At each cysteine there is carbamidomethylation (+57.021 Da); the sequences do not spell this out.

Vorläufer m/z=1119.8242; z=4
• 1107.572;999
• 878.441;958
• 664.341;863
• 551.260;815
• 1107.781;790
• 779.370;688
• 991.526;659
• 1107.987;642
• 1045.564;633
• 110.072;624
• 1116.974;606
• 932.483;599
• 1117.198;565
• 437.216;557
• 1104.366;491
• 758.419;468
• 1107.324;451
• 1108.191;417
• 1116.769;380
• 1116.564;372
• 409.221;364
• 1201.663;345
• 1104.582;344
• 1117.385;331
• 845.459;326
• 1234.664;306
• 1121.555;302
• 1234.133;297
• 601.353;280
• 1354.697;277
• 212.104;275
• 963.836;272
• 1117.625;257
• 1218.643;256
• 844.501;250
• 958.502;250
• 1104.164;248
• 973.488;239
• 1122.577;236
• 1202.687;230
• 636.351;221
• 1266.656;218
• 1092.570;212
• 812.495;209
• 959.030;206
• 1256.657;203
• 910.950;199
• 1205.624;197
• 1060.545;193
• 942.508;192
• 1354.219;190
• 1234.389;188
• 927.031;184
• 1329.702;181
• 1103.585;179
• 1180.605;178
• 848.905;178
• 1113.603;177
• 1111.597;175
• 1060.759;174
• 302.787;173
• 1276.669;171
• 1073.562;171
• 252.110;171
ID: LGEHNIDVLEGN[Deamidated]EQFINAAKIITHPNFNGNTLDNDIMLIK (confidence 15%) / LGEHNIDVLEGNEQFINAAKIITHPNFN[Deamidated]GNTLDNDIMLIK (confidence 15%) / LGEHNIDVLEGNEQ[Deamidated]FINAAKIITHPNFNGNTLDNDIMLIK (confidence 5%)
The doubt is over which residue is modified.
Precursor neutral mass: 4475.268 Da
Fragment assignments (best match):
m/z 437.22: b4
m/z 551.26: b5
m/z 664.34: b6
m/z 779.37: b7
m/z 878.44: b8
m/z 991.53: b9
m/z 848.91: b15^2+
m/z 1329.70: b24^2+
m/z 409.22: a4
m/z 636.35: a6
m/z 110.07: immonium H

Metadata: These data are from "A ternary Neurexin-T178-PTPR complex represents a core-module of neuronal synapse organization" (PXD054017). Organisms in this study: Mus musculus and Rattus norvegicus. The peptides result from digestion with trypsin. Fragmentation was carried out by HCD.